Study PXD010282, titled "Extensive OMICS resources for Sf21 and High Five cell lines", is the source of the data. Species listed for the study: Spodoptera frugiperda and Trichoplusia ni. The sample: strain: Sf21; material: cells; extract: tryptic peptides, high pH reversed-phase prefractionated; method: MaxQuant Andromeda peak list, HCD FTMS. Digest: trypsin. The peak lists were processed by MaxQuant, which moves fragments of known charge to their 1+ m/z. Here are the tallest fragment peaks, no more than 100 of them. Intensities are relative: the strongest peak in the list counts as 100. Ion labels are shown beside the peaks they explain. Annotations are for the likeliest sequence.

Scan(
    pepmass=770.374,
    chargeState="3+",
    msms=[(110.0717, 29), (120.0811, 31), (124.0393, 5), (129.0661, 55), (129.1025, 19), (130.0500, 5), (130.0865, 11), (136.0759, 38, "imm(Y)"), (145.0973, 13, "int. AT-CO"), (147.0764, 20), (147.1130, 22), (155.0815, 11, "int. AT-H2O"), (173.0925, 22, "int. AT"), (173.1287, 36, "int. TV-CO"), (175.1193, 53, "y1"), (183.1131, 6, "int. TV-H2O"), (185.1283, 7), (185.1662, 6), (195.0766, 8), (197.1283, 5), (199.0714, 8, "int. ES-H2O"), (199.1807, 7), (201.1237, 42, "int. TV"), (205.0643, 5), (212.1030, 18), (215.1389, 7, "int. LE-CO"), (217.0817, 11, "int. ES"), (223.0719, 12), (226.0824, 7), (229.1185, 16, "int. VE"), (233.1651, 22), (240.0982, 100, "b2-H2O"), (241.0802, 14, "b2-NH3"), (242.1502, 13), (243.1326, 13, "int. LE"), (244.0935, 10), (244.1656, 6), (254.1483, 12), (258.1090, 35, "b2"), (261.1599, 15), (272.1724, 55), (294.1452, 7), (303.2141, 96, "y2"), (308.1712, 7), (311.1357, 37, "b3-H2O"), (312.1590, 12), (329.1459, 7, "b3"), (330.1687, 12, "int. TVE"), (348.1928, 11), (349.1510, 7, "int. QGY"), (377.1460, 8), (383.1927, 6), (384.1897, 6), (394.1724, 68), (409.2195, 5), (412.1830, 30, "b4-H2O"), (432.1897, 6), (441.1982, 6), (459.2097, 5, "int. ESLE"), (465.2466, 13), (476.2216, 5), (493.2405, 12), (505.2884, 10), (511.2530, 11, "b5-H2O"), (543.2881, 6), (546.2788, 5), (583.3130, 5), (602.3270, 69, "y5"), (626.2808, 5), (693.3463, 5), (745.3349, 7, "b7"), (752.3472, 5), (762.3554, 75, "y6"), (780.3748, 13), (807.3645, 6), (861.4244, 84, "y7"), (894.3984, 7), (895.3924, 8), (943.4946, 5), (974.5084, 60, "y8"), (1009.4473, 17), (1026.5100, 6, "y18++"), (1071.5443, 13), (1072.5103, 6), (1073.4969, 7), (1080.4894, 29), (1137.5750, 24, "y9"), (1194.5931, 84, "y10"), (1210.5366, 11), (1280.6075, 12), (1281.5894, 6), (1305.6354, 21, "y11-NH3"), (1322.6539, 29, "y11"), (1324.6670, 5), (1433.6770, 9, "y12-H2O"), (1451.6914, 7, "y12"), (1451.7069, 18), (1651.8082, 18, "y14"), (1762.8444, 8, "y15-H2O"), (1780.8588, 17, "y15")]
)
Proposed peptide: EQATVESLEQGYIVC(+57.02)PSDKR (99%)
Mods: carbamidomethylation on C15 | Molecular formula: C97H157N27O36S | Explained intensity: 59% | Bonds covered: 15 of 19 | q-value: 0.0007 | Order not shown by the fragments: E1-Q2, T4-V5, P16-D18